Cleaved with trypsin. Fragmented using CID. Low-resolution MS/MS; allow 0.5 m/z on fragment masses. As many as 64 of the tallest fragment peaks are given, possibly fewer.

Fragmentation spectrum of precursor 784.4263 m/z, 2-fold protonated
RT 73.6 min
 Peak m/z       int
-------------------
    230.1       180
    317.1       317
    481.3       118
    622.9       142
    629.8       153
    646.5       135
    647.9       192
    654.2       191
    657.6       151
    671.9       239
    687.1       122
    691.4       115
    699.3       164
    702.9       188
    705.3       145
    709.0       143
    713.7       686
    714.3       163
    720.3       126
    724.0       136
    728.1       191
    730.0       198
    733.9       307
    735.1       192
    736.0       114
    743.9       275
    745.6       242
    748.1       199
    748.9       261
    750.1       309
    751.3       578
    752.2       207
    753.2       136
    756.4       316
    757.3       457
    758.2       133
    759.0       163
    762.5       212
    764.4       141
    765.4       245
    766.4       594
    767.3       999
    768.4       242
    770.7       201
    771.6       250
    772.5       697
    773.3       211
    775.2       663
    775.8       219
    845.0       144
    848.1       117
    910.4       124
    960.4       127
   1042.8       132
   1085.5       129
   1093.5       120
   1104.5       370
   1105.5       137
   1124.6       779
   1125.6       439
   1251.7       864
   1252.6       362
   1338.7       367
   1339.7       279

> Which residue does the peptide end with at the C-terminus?
Asparagine (N)

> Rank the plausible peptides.
#1 GISSVPIHLSIFSPN 98%

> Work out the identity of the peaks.
230.1 = y_2 or a_3; 317.1 = y_3; 654.2 = b_7; 699.3 = y_13^2; 756.4 = y_14^2; 775.2 = precursor-H2O^2; 1104.5 = b_11; 1105.5 = b_11 iso1; 1124.6 = y_10; 1125.6 = y_10 iso1; 1251.7 = b_12; 1252.6 = b_12 iso1; 1338.7 = b_13; 1339.7 = b_13 iso1

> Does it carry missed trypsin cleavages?
No missed sites.

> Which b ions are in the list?
b7, b11, b12 and b13.